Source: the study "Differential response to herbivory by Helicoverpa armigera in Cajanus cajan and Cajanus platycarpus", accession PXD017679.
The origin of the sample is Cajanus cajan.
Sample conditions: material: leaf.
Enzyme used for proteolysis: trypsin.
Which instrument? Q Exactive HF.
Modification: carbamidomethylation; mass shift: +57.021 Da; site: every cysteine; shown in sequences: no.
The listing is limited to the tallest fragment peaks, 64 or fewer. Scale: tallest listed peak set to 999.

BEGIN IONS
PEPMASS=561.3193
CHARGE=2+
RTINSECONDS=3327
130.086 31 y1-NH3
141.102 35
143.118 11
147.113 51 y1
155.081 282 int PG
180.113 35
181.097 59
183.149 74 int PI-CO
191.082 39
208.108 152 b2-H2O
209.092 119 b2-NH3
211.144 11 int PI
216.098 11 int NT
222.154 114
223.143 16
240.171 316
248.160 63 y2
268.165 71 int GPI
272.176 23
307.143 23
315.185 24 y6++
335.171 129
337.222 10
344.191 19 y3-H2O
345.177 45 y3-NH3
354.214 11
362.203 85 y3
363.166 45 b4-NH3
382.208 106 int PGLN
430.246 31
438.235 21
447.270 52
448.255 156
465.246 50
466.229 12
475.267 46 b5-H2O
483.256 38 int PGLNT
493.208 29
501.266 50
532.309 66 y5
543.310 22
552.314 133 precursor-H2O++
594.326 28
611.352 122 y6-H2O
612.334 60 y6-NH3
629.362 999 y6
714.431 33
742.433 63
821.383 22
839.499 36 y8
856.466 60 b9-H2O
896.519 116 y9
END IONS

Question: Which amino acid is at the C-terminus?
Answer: That is lysine (K).

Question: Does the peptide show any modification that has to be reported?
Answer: The answer is no.

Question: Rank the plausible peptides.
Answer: QPGPIPGLNTK, secure, 99%